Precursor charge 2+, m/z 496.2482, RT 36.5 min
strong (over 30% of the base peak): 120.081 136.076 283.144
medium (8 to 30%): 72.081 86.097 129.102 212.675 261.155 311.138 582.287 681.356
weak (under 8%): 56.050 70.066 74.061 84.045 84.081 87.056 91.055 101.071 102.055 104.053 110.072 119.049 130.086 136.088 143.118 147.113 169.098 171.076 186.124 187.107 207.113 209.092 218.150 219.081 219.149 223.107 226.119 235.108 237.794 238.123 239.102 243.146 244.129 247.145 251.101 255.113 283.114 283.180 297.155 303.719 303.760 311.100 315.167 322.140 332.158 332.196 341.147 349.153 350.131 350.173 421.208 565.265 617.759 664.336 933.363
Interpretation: YFVSYANK - 99%
Modifications: none
Molecular formula: C48H66N10O13
Precursor error: +0.8 ppm
Measured neutral mass: 990.482 Da
Annotated peaks:
147.113: y1
261.155: y2
332.196: y3
582.287: y5
681.356: y6
311.138: b2
129.102: y1-H2O
130.086: y1-NH3
243.146: y2-H2O
244.129: y2-NH3
315.167: y3-NH3
565.265: y5-NH3
283.144: a2
169.098: VS-H2O internal
187.107: VS internal
207.113: YA-CO internal
219.149: FV-CO internal
223.107: SY-CO internal
235.108: YA internal
247.145: FV internal
251.101: SY internal
322.140: SYA internal
332.158: VSY-H2O internal
349.153: YAN internal
350.173: VSY internal
421.208: VSYA internal
72.081: imm. V
84.081: imm. K-NH3
87.056: imm. N
120.081: imm. F
136.076: imm. Y

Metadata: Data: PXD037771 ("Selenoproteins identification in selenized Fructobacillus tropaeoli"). Organism(s): Fructobacillus tropaeoli. Sample conditions: strain: CRL 2034; material: cell-free extract; medium: MRSf; time: 24 h growth; extract: size-exclusion chromatography selenium peak fraction, trypsin digest. The enzyme used for digestion was trypsin. The spectra come from Q Exactive HF, and fragmentation was by HCD.